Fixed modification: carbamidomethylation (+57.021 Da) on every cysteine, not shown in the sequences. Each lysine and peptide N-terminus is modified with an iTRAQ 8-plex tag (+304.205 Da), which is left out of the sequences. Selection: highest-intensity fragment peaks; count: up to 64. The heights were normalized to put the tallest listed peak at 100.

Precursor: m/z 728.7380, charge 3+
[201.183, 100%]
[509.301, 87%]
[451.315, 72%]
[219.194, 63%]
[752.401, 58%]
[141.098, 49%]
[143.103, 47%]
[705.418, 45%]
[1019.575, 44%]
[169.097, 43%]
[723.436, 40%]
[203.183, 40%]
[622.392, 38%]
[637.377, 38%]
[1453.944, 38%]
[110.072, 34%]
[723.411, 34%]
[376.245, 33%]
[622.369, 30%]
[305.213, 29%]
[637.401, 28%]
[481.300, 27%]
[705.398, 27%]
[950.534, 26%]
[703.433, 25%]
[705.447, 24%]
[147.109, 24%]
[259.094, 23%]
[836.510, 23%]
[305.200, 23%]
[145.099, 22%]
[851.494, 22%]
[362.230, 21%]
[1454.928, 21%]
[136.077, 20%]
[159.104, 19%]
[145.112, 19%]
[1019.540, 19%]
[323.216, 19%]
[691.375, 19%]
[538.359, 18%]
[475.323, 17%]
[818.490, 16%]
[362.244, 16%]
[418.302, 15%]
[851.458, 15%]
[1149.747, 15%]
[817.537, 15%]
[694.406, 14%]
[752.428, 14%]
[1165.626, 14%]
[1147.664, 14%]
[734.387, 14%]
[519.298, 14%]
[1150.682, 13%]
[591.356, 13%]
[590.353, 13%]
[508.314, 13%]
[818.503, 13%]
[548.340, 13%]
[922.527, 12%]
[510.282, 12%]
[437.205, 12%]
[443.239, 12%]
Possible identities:
1) GFLTINSQPAVN(deam)GEK (99%)
Mods: deamidation on N12; Monoisotopic mass: 2183.2048 Da; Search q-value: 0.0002; Taxon: Arachis hypogaea; Observed mass: 2183.192 Da
Identified fragments: intact tag 305.213, b1 362.230, y1 451.315, a2 481.300, b2 509.301, y7²⁺ 510.282, b3 622.392, y3 637.377, b4-H2O 705.418, b4 723.436, y4-H2O 734.387, y4 752.401, b5-H2O 818.503, b5 836.510, y5 851.494, y6 922.527, y7 1019.575, b8-H2O 1147.664

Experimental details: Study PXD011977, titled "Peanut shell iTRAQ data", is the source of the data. Sampled organism(s): Arachis hypogaea. Proteomic identification and quantitation of peanut shells under different treatment conditions. Samples were iTRAQ-labelled, pooled into two multiplexed sets, and each set was separated into high-pH reversed-phase fractions analysed by LC-MS/MS. Recorded for this sample: run type: fraction series; material: shell; extract: high-pH reversed-phase peptide fraction; itraq channels: mixed treatment conditions. Digestion of the proteins employed trypsin. The instrument used was TripleTOF 5600.